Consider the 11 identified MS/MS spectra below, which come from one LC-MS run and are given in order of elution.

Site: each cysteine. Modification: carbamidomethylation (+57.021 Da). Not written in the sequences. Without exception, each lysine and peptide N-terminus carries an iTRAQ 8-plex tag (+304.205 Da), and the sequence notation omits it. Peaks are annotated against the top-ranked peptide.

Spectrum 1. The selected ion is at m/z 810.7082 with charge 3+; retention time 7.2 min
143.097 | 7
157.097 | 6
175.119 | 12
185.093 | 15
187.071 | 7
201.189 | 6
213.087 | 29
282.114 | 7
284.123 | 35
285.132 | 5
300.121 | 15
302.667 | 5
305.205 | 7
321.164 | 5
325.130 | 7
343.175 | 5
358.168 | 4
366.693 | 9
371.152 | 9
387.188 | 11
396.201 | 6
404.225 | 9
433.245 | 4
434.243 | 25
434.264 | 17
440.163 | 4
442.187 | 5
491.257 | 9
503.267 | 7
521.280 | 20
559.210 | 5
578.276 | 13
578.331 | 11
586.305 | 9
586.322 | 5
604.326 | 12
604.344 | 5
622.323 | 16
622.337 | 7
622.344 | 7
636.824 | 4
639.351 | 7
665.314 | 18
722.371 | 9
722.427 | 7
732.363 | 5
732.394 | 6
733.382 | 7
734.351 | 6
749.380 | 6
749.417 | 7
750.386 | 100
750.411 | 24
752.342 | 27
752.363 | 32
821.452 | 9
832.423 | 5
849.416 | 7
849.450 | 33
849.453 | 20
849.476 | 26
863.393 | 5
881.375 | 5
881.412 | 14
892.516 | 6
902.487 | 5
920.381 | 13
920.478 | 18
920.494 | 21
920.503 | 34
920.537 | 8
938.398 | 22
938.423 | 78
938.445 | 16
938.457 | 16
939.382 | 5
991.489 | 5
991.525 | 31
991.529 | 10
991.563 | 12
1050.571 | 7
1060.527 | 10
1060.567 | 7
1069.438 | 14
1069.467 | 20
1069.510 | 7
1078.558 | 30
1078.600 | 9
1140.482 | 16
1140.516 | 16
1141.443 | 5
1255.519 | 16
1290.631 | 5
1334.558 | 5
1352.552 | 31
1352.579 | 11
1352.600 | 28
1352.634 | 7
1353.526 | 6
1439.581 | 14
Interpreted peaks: 175.119 is y1+; 404.225 is y4+; 491.257 is y5+; 665.314 is y7+; 752.363 is y8+; 881.412 is y9+; 938.423 is y10+; 1069.467 is y11+; 1140.482 is y12+; 1255.519 is y13+; 1352.579 is y14+; 1439.581 is y15+; 521.280 is b2+; 622.337 is b3+; 750.386 is b4+; 849.453 is b5+; 920.503 is b6+; 991.529 is b7+; 1078.558 is b8+; 1290.631 is b10+; 734.351 is y8-H2O+; 863.393 is y9-H2O+; 1334.558 is y14-H2O+; 503.267 is b2-H2O+; 604.326 is b3-H2O+; 732.394 is b4-H2O+; 832.423 is b5-NH3+; 902.487 is b6-H2O+; 1060.567 is b8-H2O+; 1050.571 is a8+; 284.123 is internal PDA; 371.152 is internal ASPD
What it could be:
- ESTQVAASPDAMGESSSSGTAR (secure, 99%)
Error: -10.5 ppm
Matched intensity: 43%
Cleavages seen: 17 of 21
Measured neutral mass: 2429.103 Da

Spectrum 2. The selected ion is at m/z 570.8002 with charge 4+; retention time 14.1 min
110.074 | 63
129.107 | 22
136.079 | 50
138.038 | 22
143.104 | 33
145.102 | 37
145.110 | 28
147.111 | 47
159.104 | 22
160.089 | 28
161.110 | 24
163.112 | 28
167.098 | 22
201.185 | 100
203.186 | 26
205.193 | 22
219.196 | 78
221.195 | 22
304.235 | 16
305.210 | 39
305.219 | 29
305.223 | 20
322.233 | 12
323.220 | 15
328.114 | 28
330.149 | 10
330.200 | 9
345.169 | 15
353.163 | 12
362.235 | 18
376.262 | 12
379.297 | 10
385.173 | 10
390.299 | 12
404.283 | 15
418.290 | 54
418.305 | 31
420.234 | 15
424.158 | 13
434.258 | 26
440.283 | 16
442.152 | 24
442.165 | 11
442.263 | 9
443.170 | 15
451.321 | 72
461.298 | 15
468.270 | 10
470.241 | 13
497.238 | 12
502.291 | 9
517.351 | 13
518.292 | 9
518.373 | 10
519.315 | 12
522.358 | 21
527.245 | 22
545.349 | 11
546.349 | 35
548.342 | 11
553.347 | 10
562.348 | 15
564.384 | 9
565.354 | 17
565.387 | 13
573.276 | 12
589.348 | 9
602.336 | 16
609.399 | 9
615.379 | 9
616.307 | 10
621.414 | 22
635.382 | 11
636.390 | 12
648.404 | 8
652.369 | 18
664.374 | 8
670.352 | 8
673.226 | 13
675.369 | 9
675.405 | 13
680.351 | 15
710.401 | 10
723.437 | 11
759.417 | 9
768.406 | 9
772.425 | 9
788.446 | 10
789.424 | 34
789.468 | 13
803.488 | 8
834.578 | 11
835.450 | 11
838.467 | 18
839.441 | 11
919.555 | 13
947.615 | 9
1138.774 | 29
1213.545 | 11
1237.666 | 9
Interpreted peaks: 451.321 is y1+; 565.354 is y2+; 723.437 is y4+; 838.467 is y5+; 418.290 is b1+; 546.349 is b2+; 675.405 is b3+; 548.342 is y2-NH3+; 635.382 is y3-NH3+; 772.425 is b4-NH3+; 1213.545 is b8-NH3+; 390.299 is a1+; 518.373 is a2+
What it could be:
- IQENPDDNIVDASNK (probable, 90%)
Error: -6.0 ppm
Matched intensity: 15%
Cleavages seen: 7 of 14
From protein: C3HC-type domain-containing protein (Ahy_A01g000312, A0A445EK61)
Position in protein: 442-456
Measured neutral mass: 2279.172 Da

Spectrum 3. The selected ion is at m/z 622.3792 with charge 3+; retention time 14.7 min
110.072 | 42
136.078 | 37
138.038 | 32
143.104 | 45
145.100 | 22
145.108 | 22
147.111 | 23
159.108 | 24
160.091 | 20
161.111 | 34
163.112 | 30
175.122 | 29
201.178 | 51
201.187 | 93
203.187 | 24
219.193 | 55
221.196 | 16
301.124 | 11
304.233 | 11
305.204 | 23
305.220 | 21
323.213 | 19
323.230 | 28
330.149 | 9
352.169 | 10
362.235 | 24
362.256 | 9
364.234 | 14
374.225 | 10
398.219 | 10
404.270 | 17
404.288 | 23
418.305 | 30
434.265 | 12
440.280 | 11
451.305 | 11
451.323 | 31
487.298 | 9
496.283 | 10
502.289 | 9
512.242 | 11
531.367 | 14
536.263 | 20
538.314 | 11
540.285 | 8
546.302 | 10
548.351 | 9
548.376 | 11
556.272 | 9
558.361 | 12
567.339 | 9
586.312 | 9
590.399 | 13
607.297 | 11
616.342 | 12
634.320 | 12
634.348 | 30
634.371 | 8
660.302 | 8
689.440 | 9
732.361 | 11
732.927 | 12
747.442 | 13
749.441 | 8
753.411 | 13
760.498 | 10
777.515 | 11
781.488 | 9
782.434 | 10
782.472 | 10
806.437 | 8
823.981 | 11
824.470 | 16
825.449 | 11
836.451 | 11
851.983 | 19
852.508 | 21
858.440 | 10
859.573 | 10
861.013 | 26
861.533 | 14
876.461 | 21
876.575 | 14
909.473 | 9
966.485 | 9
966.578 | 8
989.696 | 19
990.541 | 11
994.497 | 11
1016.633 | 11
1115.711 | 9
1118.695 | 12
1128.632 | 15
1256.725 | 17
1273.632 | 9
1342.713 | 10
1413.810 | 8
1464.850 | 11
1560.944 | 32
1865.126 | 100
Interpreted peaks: 451.323 is y1+; 777.515 is y4+; 989.696 is y6+; 362.235 is b1+; 634.348 is b4+; 747.442 is b5+; 876.461 is b6+; 590.399 is y2-NH3+; 760.498 is y4-NH3+; 859.573 is y5-NH3+; 502.289 is b3-H2O+; 616.342 is b4-H2O+
What it could be:
- GTGNLELVAVRK (probable, 90%)
Error: -10.6 ppm
Matched intensity: 11%
Cleavages seen: 6 of 11
Measured neutral mass: 1864.116 Da

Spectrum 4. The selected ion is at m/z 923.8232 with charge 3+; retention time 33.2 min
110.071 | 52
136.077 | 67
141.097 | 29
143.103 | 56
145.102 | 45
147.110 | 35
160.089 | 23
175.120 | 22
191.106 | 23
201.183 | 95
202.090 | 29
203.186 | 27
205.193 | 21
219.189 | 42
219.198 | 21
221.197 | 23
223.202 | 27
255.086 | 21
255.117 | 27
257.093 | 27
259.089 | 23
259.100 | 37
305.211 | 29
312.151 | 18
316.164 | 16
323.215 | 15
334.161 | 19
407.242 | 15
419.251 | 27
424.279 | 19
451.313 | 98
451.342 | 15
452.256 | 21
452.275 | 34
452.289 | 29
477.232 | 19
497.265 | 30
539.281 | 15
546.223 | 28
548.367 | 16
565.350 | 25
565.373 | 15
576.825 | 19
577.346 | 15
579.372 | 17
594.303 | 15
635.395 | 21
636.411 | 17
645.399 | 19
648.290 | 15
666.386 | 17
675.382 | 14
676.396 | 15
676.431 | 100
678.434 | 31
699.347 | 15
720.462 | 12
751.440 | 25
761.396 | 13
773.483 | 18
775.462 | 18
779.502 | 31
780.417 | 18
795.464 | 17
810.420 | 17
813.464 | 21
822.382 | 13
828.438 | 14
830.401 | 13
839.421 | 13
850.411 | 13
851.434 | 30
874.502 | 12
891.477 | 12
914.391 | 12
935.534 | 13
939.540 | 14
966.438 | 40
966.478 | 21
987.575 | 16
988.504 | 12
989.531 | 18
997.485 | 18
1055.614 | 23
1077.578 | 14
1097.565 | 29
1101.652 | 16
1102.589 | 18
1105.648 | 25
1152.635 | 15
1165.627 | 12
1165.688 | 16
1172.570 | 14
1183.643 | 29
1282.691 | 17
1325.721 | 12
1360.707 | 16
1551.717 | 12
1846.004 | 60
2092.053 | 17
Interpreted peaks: 451.313 is y1+; 579.372 is y2+; 676.431 is y3+; 407.242 is y4++; 1055.614 is y6+; 2092.053 is y16+; 452.275 is b1+; 565.373 is b2+; 779.502 is b4+; 1183.643 is b8+; 1165.627 is b8-H2O+; 424.279 is a1+; 110.071 is imm H; 136.077 is imm Y; 305.211 is tag ion
What it could be:
- FLLTSTSEVYGDPLEHPQK (secure, 99%)
Error: -13.3 ppm
Matched intensity: 23%
Cleavages seen: 10 of 18
Measured neutral mass: 2768.448 Da

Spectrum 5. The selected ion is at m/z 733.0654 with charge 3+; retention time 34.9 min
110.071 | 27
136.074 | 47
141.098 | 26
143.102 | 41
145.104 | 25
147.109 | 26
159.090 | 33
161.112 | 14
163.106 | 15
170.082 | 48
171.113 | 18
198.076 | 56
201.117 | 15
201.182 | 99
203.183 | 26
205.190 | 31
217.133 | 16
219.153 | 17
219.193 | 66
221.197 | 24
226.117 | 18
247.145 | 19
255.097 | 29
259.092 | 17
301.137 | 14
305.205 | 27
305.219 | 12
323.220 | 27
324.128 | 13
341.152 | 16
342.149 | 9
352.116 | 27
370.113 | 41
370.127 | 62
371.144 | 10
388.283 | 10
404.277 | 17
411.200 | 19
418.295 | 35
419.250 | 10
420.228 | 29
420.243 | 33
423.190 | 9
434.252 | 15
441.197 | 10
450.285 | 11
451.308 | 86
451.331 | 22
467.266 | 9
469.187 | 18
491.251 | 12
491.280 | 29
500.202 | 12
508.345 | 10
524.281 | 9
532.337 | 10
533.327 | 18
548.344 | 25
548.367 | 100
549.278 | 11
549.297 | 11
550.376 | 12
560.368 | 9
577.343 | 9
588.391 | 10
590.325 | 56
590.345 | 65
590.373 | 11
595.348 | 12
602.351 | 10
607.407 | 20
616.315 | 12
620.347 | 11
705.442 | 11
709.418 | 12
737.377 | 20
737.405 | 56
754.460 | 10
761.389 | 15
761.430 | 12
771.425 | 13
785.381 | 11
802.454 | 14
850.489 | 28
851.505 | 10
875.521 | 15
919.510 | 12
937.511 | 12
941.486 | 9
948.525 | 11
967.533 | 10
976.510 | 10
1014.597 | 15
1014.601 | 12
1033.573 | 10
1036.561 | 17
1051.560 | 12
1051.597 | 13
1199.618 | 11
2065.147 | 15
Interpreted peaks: 451.308 is y1+; 548.367 is y2+; 948.525 is y5+; 420.243 is b1+; 491.280 is b2+; 590.345 is b3+; 737.405 is b4+; 850.489 is b5+; 937.511 is b6+; 1051.560 is b8+; 919.510 is b6-H2O+; 1033.573 is b8-H2O+; 709.418 is a4+; 159.090 is imm W
What it could be:
- DAVFLSGGPTWDVPK (secure, 99%)
Error: -13.5 ppm
Matched intensity: 22%
Cleavages seen: 10 of 14
From protein: Peroxidase (Ahy_Scaffold1g107154, A0A444WUN0)
Position in protein: 127-141
Measured neutral mass: 2196.174 Da

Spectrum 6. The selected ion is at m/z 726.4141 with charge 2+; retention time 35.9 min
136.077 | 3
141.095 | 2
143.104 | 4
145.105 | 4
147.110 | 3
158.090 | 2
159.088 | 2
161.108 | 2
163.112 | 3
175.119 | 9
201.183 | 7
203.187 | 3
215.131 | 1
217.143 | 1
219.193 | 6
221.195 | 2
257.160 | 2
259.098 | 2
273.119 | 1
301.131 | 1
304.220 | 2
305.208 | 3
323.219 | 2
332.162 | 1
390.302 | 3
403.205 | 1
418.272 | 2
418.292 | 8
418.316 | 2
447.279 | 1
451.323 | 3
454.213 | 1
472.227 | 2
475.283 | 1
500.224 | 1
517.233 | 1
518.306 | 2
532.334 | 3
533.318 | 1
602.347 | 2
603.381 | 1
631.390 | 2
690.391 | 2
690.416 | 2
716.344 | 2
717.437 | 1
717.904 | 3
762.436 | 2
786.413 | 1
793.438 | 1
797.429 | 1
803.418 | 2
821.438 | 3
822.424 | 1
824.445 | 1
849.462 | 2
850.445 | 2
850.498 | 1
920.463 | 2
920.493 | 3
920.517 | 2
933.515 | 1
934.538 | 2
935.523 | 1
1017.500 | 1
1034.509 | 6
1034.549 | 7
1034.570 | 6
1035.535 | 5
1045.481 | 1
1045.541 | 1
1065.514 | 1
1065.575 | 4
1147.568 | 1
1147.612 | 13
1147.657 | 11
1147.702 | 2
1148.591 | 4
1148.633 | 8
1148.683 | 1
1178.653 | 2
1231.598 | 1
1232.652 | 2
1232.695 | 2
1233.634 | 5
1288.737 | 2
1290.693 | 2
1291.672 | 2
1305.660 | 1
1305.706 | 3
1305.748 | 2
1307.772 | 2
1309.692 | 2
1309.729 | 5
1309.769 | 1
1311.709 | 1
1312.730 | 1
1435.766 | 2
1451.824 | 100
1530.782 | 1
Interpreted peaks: 175.119 is y1+; 518.306 is y4+; 631.390 is y5+; 762.436 is y6+; 849.462 is y7+; 920.517 is y8+; 1034.549 is y9+; 418.292 is b1+; 532.334 is b2+; 603.381 is b3+; 690.416 is b4+; 821.438 is b5+; 934.538 is b6+; 1065.575 is b7+; 1178.653 is b8+; 158.090 is y1-NH3+; 257.160 is y2-NH3+; 390.302 is a1+; 717.904 is precursor-NH3++
What it could be:
- LNASMIMLVR (secure, 99%)
Error: -11.7 ppm
Matched intensity: 17%
Cleavages seen: 9 of 9
Measured neutral mass: 1450.814 Da

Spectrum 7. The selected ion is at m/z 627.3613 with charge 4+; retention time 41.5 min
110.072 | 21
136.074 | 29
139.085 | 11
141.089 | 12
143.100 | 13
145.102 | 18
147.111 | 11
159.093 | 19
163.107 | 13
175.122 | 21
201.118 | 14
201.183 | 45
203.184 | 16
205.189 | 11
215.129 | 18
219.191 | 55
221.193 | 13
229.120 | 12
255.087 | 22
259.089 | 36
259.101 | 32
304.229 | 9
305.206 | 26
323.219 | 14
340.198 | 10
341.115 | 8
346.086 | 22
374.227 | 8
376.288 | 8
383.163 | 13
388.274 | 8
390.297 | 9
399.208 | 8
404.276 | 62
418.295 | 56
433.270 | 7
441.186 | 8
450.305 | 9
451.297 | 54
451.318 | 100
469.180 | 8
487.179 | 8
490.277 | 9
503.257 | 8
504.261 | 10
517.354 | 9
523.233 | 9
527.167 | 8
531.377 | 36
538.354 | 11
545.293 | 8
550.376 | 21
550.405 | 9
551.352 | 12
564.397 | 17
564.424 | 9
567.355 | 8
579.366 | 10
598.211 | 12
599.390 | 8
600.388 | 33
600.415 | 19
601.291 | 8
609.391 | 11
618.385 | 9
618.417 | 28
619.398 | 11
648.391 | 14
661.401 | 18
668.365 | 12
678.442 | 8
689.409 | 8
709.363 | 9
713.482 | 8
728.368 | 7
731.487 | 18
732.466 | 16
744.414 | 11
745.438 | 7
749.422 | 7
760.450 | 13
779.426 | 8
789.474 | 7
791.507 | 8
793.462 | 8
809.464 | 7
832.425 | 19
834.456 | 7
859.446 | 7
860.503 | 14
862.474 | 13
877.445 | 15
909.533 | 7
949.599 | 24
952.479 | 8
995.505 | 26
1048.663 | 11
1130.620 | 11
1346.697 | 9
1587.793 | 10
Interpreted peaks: 451.318 is y1+; 550.376 is y2+; 678.442 is y3+; 949.599 is y6+; 1048.663 is y7+; 418.295 is b1+; 531.377 is b2+; 618.417 is b3+; 731.487 is b4+; 713.482 is b4-H2O+; 390.297 is a1+
What it could be:
- LISIENGADGALVGTLQVK (secure, 99%)
Error: -18.6 ppm
Matched intensity: 20%
Cleavages seen: 9 of 18
Measured neutral mass: 2505.416 Da

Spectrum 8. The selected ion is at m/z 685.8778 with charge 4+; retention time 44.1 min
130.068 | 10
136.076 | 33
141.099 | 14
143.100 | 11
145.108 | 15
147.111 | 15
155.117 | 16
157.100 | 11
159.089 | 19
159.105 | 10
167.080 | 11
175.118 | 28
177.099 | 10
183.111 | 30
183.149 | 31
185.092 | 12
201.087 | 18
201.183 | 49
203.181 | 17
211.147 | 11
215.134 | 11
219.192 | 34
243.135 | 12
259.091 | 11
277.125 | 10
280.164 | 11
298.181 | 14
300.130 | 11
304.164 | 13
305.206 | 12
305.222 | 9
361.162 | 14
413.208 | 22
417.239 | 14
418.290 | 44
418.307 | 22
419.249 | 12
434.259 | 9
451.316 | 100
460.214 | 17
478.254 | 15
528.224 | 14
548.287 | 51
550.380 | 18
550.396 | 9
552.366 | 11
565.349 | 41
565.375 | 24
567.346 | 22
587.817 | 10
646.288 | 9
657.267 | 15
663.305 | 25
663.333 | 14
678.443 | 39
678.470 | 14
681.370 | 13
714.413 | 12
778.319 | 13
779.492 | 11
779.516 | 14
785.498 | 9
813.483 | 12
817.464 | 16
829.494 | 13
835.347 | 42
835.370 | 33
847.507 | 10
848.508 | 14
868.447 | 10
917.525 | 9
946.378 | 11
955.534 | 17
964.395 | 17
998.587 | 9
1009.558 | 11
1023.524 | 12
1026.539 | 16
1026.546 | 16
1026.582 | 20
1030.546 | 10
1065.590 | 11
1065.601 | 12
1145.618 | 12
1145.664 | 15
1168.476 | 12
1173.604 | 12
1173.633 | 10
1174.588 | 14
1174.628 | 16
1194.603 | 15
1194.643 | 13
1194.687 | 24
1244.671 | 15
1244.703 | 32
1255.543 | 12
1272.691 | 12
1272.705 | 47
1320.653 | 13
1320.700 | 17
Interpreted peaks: 451.316 is y1+; 550.380 is y2+; 1023.524 is y6+; 1320.700 is y9+; 418.290 is b1+; 565.375 is b2+; 678.443 is b3+; 779.492 is b4+; 1065.601 is b7+; 1194.687 is b8+; 848.508 is b5-H2O+; 681.370 is precursor-H2O++++
What it could be:
- LFITSQAEIIPSLDDENVK (secure, 99%)
Error: -12.2 ppm
Matched intensity: 18%
Cleavages seen: 10 of 18
Measured neutral mass: 2739.482 Da

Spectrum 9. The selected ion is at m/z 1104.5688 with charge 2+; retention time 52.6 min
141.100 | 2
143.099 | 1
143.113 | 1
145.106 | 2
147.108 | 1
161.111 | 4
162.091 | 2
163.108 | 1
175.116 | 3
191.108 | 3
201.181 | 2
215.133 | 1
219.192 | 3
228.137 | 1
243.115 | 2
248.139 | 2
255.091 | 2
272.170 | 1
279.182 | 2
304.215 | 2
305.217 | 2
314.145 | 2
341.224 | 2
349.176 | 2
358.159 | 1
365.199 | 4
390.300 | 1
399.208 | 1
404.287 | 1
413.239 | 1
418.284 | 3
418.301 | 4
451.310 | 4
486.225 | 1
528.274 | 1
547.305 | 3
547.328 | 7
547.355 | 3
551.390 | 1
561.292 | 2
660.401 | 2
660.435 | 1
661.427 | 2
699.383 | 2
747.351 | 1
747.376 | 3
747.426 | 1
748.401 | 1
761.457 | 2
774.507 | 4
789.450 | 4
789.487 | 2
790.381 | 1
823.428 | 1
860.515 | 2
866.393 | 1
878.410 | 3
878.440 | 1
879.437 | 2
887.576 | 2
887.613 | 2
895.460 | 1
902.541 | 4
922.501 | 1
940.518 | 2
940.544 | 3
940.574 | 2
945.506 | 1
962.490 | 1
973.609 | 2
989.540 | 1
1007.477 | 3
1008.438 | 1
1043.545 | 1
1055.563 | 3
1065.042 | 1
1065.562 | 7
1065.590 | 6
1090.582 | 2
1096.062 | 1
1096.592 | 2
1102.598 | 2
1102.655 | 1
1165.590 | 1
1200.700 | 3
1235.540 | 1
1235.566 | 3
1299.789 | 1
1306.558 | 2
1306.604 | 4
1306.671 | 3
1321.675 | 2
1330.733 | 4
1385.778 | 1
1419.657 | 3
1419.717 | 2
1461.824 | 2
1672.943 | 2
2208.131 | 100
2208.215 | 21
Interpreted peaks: 175.116 is y1+; 349.176 is y3+; 747.376 is y7+; 878.410 is y8+; 1007.477 is y9+; 1235.566 is y11+; 1306.604 is y12+; 1419.717 is y13+; 418.301 is b1+; 547.328 is b2+; 660.435 is b3+; 789.450 is b4+; 902.541 is b5+; 1330.733 is b9+; 390.300 is a1+; 1096.062 is precursor-NH3++; 2208.131 is precursor+
What it could be:
- LEIELAEVEMPGLMSSR (probable, 90%)
Error: -11.5 ppm
Matched intensity: 45%
Cleavages seen: 11 of 16
From protein: Adenosylhomocysteinase (Ahy_B04g069126, A0A444ZBS6)
Position in protein: 27-43
Measured neutral mass: 2207.123 Da

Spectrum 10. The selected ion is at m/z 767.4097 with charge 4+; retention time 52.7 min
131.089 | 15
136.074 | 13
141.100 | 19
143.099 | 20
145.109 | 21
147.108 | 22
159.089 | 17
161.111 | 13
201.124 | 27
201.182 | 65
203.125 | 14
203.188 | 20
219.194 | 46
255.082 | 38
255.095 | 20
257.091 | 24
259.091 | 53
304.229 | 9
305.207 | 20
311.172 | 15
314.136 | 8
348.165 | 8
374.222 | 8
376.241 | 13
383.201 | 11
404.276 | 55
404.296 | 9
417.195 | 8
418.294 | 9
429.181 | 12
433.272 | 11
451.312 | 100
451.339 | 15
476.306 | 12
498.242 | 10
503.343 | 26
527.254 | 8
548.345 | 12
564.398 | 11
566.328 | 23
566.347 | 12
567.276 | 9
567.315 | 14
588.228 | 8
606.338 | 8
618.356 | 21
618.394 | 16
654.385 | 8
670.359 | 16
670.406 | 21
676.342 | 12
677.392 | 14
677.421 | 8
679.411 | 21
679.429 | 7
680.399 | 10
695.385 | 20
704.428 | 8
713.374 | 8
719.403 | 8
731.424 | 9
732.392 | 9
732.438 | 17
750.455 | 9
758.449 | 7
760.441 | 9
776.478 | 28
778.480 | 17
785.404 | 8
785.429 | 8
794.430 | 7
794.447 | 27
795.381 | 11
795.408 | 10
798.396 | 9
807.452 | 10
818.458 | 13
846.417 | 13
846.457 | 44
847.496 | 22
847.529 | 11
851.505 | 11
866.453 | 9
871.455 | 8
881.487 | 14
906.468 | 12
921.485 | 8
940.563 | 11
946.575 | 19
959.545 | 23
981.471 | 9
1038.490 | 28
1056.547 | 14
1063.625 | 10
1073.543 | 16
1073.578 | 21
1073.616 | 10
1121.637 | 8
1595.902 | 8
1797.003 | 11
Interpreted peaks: 451.312 is y1+; 566.347 is y2+; 695.385 is y3+; 794.447 is y4+; 1121.637 is y7+; 404.276 is b1+; 503.343 is b2+; 846.457 is b5+; 959.545 is b6+; 1073.578 is b7+; 548.345 is y2-H2O+; 1056.547 is b7-NH3+; 818.458 is a5+; 159.089 is imm W
What it could be:
- VVDNNLNPVWNQTFDVIVEDK (secure, 99%)
Error: -6.1 ppm
Matched intensity: 24%
Cleavages seen: 10 of 20
Measured neutral mass: 3065.610 Da

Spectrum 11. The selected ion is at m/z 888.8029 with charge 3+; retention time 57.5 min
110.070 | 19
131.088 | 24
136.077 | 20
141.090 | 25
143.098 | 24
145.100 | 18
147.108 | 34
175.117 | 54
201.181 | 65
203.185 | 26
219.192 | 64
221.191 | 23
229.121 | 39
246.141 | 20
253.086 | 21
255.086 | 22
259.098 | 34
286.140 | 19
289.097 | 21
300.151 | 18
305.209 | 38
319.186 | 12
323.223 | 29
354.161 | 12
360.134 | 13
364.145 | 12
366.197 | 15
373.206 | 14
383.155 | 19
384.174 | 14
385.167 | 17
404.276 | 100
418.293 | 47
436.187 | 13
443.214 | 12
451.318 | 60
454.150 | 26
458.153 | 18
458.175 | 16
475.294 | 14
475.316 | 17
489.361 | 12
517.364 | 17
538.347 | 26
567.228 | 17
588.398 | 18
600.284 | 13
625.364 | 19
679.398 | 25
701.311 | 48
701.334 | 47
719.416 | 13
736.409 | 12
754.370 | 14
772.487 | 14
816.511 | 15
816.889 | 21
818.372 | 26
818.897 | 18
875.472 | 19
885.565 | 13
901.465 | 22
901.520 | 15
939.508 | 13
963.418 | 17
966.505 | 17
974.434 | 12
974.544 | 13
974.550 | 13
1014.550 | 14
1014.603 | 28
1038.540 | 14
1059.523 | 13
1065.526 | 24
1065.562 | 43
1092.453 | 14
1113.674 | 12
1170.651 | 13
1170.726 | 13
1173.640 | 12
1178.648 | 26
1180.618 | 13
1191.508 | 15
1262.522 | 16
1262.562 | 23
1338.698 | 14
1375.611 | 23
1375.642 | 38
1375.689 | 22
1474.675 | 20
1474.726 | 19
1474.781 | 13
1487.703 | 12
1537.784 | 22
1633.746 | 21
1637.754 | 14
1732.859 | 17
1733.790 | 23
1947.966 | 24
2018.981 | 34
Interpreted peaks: 451.318 is y1+; 538.347 is y2+; 418.293 is b1+; 475.316 is b2+; 966.505 is b6+; 1065.562 is b7+; 1178.648 is b8+; 1338.698 is b9+; 1537.784 is b11+; 736.409 is y4-H2O+; 1038.540 is y15-NH3++; 305.209 is tag ion
What it could be:
- IGPFSCVICQALLFESSK (probable, 90%)
Error: -15.3 ppm
Matched intensity: 15%
Cleavages seen: 9 of 17
Measured neutral mass: 2663.387 Da

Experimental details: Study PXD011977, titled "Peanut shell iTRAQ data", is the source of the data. The sample is from Arachis hypogaea. Experimental condition: run type: fraction series; material: shell; extract: high-pH reversed-phase peptide fraction; itraq channels: mixed treatment conditions. The proteins underwent trypsin digestion. Instrument of acquisition: TripleTOF 5600.